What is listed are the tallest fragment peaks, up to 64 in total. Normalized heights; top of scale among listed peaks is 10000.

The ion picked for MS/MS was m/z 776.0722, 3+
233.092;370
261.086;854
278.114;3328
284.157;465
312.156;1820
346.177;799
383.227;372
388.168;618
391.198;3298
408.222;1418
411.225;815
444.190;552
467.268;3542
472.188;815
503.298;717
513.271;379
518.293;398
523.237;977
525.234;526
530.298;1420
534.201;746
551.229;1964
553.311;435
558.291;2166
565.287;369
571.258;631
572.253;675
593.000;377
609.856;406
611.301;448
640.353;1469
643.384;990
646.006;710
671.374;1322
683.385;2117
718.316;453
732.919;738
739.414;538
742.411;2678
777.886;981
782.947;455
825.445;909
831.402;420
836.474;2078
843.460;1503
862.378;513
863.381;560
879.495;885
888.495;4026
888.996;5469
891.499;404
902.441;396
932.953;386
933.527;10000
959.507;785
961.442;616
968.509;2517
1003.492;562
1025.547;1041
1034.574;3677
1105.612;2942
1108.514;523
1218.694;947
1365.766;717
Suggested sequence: YNLC(+57.02)PDVVFLATPPVHGSIAR
Match confidence: almost certain, 99%
Other possibilities: n/a
Formula: C106H164N28O29S
Calculated monoisotopic mass: 2325.1940 Da
Precursor mass error: +0.3 ppm
Explained intensity: 77%
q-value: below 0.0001
Order not shown by the fragments: Y1-N2, P5-V7, G17-R21
Assigned peaks: y(5) at 503.298, y(6) at 640.353, y(7) at 739.414, y(8) at 836.474, y(9) at 933.527, y(9)++ at 467.268, y(10) at 1034.574, y(11) at 1105.612, y(11)++ at 553.311, y(12) at 1218.694, y(12)++ at 609.856, y(13) at 1365.766, y(13)++ at 683.385, y(14)++ at 732.919, y(17)++ at 888.495, y(18)++ at 968.509, y(18)+++ at 646.006, b(2) at 278.114, b(3) at 391.198, b(4) at 551.229, b(7) at 862.378, b(8) at 961.442, b(9) at 1108.514, y(17)-H2O++ at 879.495, y(18)-H2O++ at 959.507, b(2)-NH3 at 261.086, b(4)-NH3 at 534.201, a(4) at 523.237, internal PDV at 312.156, internal LATP at 383.227, internal NLC(+57.02) at 388.168, internal PDVV at 411.225, internal C(+57.02)PDV at 472.188, internal PDVVF at 558.291, internal PDVVFL at 671.374, b(7) iso1 at 863.381, y(17)++ iso1 at 888.996

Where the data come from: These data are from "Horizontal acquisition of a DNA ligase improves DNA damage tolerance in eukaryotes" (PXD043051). The sample comes from Adineta vaga. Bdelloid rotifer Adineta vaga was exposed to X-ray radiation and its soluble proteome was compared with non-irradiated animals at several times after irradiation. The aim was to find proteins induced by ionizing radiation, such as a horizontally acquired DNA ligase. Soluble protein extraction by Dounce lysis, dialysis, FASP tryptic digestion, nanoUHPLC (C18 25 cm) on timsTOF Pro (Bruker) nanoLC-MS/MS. Recorded for this sample: material: whole animal soluble protein extract. Cleaved with trypsin. Tandem mass spectra were obtained on timsTOF Pro.